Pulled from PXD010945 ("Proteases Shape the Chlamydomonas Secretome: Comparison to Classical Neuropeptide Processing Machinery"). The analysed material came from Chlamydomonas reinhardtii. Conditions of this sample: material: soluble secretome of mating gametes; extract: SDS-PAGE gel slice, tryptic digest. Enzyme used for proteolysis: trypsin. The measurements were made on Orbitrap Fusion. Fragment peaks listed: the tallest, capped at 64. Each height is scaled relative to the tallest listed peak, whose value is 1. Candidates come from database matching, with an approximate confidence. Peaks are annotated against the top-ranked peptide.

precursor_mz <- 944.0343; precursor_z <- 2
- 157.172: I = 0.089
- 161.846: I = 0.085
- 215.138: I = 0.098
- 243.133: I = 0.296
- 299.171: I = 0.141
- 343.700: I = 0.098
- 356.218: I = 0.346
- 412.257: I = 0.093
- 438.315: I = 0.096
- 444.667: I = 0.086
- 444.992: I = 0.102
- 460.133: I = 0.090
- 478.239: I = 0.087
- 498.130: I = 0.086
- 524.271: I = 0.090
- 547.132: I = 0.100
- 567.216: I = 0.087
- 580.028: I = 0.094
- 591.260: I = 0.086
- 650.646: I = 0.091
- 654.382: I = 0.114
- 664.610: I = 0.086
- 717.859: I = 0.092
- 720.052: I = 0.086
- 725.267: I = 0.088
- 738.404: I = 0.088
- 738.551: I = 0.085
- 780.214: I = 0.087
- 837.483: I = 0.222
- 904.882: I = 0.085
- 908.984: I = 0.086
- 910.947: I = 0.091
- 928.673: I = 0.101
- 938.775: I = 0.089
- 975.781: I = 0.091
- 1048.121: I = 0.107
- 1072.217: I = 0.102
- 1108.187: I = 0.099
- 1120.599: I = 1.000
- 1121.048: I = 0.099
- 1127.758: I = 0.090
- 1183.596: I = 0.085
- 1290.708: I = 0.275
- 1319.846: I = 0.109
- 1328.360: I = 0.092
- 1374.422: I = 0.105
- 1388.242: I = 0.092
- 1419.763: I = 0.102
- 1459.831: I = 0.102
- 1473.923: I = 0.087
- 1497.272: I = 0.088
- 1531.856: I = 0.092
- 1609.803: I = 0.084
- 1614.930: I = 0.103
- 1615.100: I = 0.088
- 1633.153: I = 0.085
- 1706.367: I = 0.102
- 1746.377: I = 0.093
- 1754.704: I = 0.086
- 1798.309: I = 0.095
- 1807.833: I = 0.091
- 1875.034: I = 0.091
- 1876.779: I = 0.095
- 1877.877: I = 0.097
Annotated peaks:
  837.48 y7
  1120.60 y10
  1290.71 y12
  1531.86 y14
  243.13 b2
  356.22 b3
  654.38 b6
  1419.76 b14-NH3
  215.14 a2
  299.17 internal IQG
  412.26 internal IIQG
Putative IDs:
1. IEIIQGLPADATITIYR (90%)
PTMs: none
Monoisotopic mass: 1886.0513 Da
Precursor error: +1.4 ppm
Share of listed intensity explained: 36%
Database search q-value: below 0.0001
From protein: threonine--tRNA ligase (CHLRE_06g273300v5, A0A2K3DNH7)
Position in protein: 200-216
Neutral mass: 1886.054 Da